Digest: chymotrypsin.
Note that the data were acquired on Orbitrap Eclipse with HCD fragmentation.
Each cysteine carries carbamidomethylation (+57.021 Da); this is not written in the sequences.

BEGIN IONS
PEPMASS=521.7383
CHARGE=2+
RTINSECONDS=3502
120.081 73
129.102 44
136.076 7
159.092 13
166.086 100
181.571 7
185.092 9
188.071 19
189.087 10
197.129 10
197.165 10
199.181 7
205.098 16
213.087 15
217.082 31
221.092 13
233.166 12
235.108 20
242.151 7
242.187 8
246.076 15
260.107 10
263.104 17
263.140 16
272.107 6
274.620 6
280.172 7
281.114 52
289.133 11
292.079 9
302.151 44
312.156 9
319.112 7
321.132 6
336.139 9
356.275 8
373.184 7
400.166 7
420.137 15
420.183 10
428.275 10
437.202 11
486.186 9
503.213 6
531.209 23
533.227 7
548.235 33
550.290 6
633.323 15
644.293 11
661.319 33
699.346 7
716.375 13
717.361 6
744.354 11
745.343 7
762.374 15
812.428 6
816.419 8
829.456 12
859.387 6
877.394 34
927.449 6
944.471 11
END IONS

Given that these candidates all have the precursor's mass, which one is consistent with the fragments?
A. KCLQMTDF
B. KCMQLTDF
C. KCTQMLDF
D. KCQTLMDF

It is B, KCMQLTDF. Count the b and y ions that match: 6 for A, 8 for B, 5 for C and 5 for D.

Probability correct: 99%
Fragment assignments: 166.09 -> y(1) | 281.11 -> y(2) | 289.13 -> b(2) | 548.24 -> b(4) | 274.62 -> b(4)^2+ | 661.32 -> b(5) | 762.37 -> b(6) | 877.39 -> b(7) | 263.10 -> y(2)-18 | 272.11 -> b(2)-17 | 531.21 -> b(4)-17 | 644.29 -> b(5)-17 | 744.35 -> b(6)-18 | 745.34 -> b(6)-17 | 859.39 -> b(7)-18 | 633.32 -> a(5) | 189.09 -> internal TD-28 | 217.08 -> internal TD | 242.15 -> internal QL | 260.11 -> internal MQ | 292.08 -> internal CM | 420.14 -> internal CMQ | 120.08 -> imm(F)